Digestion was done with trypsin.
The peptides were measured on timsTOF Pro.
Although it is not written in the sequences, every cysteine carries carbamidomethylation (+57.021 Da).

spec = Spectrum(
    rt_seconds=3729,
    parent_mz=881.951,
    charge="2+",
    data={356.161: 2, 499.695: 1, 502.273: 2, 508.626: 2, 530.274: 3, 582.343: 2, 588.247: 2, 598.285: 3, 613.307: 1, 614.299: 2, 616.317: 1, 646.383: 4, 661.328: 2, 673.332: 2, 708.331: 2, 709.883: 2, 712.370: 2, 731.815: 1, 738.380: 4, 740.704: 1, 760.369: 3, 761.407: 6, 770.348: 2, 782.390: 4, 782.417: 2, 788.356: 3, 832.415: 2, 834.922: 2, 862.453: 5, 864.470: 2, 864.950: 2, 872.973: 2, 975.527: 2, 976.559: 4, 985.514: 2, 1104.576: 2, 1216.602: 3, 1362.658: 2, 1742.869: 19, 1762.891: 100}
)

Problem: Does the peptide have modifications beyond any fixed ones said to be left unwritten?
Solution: No, none to report.

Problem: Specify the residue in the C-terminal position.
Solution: That is lysine (K).

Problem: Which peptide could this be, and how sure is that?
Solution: VTSLEEELTDLRTEK (99%)

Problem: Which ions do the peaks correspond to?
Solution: y5 646.383, y6 761.407, y7 862.453, y8 975.527, y9 1104.576, y11 1362.658, y12++ 738.380, y14++ 832.415, b5 530.274, b7 788.356, y10-NH3 1216.602, b7-H2O 770.348, a7 760.369, precursor 1762.891

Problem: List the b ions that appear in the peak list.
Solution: b5 and b7.